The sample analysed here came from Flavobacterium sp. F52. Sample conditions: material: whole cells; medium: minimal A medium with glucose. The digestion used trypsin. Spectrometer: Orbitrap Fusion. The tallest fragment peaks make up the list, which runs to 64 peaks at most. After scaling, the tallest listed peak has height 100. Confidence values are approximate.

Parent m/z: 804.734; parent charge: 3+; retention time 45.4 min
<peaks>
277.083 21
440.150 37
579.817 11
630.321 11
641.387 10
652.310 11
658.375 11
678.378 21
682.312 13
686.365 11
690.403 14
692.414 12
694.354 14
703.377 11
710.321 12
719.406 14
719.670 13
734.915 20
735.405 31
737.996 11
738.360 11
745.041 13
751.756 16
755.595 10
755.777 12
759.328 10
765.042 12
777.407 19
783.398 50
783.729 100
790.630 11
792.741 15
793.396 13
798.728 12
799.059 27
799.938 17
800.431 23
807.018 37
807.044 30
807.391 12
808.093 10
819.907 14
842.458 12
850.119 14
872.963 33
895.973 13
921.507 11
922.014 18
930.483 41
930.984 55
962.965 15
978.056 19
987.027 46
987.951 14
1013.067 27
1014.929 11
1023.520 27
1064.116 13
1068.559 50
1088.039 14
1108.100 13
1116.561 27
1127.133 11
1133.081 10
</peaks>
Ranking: {"M(ox)EYLDFELPIKELEEQLEK": "85%", "M(ox)EYLDFELPIKELEEQIEK": "5%"}
I/L variants: identical fragment masses.
PTMs: oxidation on M1
Monoisotopic mass: 2411.1818 Da
Bonds covered: 7 of 18
Precursor neutral mass: 2411.180 Da
Stretches of unproven order: F6-E7, P9-K19
Peak labels under the best match:
b2 277.08
b3 440.15
y11 2+ 678.38
y12 2+ 734.92
precursor-CH4SO 3+ 783.40
precursor-CH4SO 3+ M+1 783.73
precursor-H2O 3+ 798.73
precursor-NH3 3+ 799.06
y14 2+ 872.96
y15 2+ 930.48
y15 2+ M+1 930.98
y16 2+ 987.03
y17 2+ 1068.56
y18 2+ 1133.08